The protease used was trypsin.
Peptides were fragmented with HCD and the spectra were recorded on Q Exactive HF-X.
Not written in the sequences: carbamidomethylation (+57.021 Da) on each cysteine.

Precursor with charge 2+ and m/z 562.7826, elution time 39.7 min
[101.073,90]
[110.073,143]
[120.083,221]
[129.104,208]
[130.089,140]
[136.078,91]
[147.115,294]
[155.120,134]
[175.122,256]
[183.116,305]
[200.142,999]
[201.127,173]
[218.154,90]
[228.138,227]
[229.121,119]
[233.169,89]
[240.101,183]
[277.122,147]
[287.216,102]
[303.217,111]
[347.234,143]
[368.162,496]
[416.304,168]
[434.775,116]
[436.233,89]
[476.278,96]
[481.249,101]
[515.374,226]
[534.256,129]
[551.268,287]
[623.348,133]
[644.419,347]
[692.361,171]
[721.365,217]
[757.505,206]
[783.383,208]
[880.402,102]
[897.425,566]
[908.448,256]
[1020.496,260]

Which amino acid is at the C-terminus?
Lysine [K].

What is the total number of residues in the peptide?
Residues: 9.

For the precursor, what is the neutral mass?
A neutral mass of 1123.551 Da follows from (m/z − 1.00728) × 2.

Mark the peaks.
120.083 F immonium | 129.104 y1-H2O | 130.089 y1-NH3 | 147.115 y1 | 200.142 a2 | 228.138 b2 | 347.234 y3 | 476.278 y4 | 623.348 y5 | 783.383 y6 | 880.402 y7-NH3 | 897.425 y7

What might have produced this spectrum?
NLNCFETVK - high, 99%

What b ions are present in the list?
b2.

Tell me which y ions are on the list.
y1, y3, y4, y5, y6 and y7.

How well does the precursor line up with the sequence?
Theoretical m/z = 562.7739, thus error = +15.5 ppm.

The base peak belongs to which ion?
The signal at m/z 200.142 corresponds to a2, namely the first 2 residues (NL), charge 1+, minus CO.